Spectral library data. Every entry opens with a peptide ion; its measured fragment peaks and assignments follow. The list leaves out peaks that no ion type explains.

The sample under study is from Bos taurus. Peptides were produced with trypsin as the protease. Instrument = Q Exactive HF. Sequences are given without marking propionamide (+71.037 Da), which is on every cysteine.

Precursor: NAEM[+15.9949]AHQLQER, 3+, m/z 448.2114
101.071 15 imm. Q
102.056 28 imm. E
110.072 41 imm. H
158.092 100 a2
169.060 14 b2-NH3
175.119 86 y1
186.088 45 b2
209.105 17 internal AH
304.163 24 y2
328.180 22 y5-H2O++
348.121 11 internal AEM[+15.9949]
405.714 54 y6++
432.217 50 y3
441.233 28 y7++
482.754 34 y8-CH4SO++
514.752 39 y8++
545.302 52 y4
547.274 17 y9-CH4SO++
570.268 34 y9-H2O++
579.273 50 y9++
582.793 27 y10-CH4SO++
614.792 19 y10++
615.292 20 y10++ isotope
656.339 14 y5-NH3
673.360 72 y5
810.423 36 y6
881.453 20 y7
Probability: 99%

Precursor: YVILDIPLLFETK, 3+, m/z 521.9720
120.080 26 imm. F
129.102 32 y1-H2O
136.075 97 imm. Y
147.113 38 y1
183.149 37 internal IP-CO
211.144 44 internal IP
235.143 98 a2
248.159 78 y2
263.138 100 b2
277.119 35 internal FE
342.201 81 internal ILD
424.248 43 y7++
491.245 29 internal LFET
524.269 61 y4
604.330 80 b5
637.352 79 y5
750.431 73 y6
847.488 100 y7
Probability: 99%